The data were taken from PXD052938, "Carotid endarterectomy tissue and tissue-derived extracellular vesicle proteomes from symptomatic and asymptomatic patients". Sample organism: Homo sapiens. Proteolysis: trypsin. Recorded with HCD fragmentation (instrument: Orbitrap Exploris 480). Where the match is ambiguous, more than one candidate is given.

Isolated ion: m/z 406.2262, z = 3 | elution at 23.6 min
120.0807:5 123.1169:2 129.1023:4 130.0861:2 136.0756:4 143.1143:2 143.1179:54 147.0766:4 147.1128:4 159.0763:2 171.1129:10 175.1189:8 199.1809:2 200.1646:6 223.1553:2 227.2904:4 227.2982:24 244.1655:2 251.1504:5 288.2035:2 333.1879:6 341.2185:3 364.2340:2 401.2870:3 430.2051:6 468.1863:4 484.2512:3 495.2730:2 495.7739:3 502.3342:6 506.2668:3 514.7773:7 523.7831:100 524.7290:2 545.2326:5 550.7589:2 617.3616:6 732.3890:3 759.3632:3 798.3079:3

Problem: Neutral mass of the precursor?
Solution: It comes to 1215.657 Da, via (m/z − 1.00728) × 3.

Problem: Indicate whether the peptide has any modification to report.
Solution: Yes, modified as follows: deamidation on N7.

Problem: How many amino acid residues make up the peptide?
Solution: The peptide has 11 residues.

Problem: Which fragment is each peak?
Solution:
m/z 523.7831: y(9) 2+
m/z 143.1179: a(2)
m/z 171.1129: b(2)
m/z 175.1189: y(1)
m/z 514.7773: y(9)-H2O 2+
m/z 502.3342: y(4)
m/z 430.2051: GTRD internal
m/z 617.3616: y(5)
m/z 732.3890: y(6)
m/z 401.2870: y(3)
m/z 288.2035: y(2)
m/z 159.0763: GT internal
m/z 495.2730: y(8) 2+

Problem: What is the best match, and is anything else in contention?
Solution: GLGTRDN(deam)TLIR
Assignment confidence: 0.99

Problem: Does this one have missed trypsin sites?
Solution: 1; cleavage was missed after R5.

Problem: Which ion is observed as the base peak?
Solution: At m/z 523.7831 the ion is y(9) 2+, which denotes the last 9 residues (GTRDNTLIR), charge 2+.

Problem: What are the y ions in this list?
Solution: y1, y2, y3, y4, y5, y6, y8 and y9.